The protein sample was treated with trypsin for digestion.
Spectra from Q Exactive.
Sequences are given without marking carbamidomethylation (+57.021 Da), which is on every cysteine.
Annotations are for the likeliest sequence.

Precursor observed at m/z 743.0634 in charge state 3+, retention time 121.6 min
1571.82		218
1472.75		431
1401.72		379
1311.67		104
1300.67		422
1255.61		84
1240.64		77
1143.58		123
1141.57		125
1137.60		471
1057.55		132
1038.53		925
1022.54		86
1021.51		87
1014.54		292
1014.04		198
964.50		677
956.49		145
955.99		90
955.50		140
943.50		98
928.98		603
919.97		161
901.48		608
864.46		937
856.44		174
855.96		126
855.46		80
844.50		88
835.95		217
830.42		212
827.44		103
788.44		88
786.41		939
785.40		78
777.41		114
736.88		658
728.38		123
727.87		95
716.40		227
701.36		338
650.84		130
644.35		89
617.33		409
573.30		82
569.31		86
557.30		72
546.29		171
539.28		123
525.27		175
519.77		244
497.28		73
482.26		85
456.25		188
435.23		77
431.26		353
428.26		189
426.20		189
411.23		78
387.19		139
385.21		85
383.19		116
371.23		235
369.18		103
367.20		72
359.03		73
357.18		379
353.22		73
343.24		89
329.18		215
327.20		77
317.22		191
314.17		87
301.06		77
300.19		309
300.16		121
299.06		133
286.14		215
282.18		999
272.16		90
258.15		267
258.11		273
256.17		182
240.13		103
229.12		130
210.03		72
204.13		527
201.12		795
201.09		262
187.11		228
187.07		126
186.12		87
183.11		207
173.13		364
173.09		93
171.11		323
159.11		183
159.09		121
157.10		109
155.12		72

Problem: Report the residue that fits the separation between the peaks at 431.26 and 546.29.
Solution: gap=115.03; residue=aspartate (D); residue mass=115.03

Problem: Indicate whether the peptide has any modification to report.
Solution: No, nothing to report.

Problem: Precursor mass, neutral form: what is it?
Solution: Subtract 1.00728 from the m/z and multiply the result by 3: 2226.168 Da.

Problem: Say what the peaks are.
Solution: 282.18 = b3-H2O, 786.41 = y15 2+, 864.46 = y17 2+, 1038.53 = y10, 201.12 = b2, 964.50 = y19 2+, 736.88 = y14 2+, 901.48 = y9, 928.98 = y18 2+, 204.13 = y2, 1137.60 = y11, 1472.75 = y14, 1300.67 = y12, 617.33 = y6, 1401.72 = y13, 357.18 = VAEG internal, 173.13 = a2, 431.26 = y4, 701.36 = y13 2+, 171.11 = VA internal, 300.19 = b3, 1014.54 = y20 2+ isotope, 258.11 = AEG internal, 258.15 = SVA internal, 201.09 = AE internal, 519.77 = y10 2+, 371.23 = b4, 187.11 = y2-NH3, 716.40 = y7, 1571.82 = y15, 835.95 = y16 2+, 286.14 = EGV internal, 183.11 = b2-H2O, 1014.04 = y20 2+, 317.22 = y3, 159.11 = y3 2+, 256.17 = GVV internal, 546.29 = y5, 919.97 = y18-H2O 2+, 956.49 = b19 2+ isotope, 955.50 = y19-H2O 2+, 387.19 = SVAE internal, 1057.55 = y21 2+, 650.84 = y12 2+, 187.07 = EG internal, 539.28 = b6-H2O, 728.38 = y14-H2O 2+ isotope, 300.16 = VAE internal, 777.41 = y15-H2O 2+, 157.10 = GV internal, 240.13 = SVA-H2O internal, 727.87 = y14-H2O 2+, 173.09 = AT internal, 272.16 = VAT internal, 955.99 = b19 2+, 343.24 = a4, 186.12 = y2-H2O, 1021.51 = y10-NH3, 569.31 = y11 2+, 385.21 = y8-H2O 2+, 482.26 = b5-H2O, 327.20 = GVVA internal, 435.23 = VATY internal, 353.22 = b4-H2O, 557.30 = b6

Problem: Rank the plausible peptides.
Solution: LSVAEGVVATYVHNAVADNLGK (high)